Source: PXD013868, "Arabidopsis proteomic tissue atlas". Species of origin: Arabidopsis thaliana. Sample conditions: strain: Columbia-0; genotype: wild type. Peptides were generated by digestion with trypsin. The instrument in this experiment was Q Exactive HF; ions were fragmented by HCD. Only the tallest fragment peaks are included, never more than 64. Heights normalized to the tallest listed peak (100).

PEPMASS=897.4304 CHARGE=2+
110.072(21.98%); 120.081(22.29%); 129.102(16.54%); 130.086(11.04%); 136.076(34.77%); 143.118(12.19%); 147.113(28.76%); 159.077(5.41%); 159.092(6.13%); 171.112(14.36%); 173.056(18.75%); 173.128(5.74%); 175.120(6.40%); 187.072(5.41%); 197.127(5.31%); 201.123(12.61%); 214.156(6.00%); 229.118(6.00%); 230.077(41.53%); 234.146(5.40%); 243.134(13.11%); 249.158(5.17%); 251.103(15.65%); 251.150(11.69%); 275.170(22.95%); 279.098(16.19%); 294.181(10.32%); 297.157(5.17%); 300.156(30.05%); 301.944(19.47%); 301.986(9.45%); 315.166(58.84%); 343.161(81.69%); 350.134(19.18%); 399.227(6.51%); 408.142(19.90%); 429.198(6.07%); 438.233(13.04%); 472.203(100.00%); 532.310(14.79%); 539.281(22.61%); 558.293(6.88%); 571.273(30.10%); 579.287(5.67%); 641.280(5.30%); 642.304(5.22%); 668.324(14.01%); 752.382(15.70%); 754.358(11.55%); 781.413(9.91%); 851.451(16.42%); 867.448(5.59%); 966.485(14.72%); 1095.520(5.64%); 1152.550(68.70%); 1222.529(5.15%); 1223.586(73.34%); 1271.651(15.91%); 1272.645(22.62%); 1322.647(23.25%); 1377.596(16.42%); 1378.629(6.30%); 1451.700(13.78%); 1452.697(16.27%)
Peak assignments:
129.10  y(1)-H2O
130.09  y(1)-NH3
136.08  imm. Y
143.12  internal-GI-CO
147.11  y(1)
159.08  internal-GE-CO
171.11  internal-GI
173.06  b(1)
187.07  internal-GE
201.12  y(2)-NH3
229.12  internal-EV
230.08  b(2)
243.13  internal-IE
275.17  y(3)
300.16  internal-GIE
315.17  a(3)
343.16  b(3)
438.23  y(4)
472.20  b(4)
539.28  y(5)
571.27  b(5)
642.30  b(6)
668.32  y(6)
781.41  y(7)
966.49  y(9)
1095.52  y(10)
1152.55  y(11)
1223.59  y(12)
1322.65  y(13)
1451.70  y(14)
1452.70  y(14) isotope
Assignment: [Carbamyl]-EGIEVAGENALETYGAK
Confidence: good
Formula: C76H120N20O30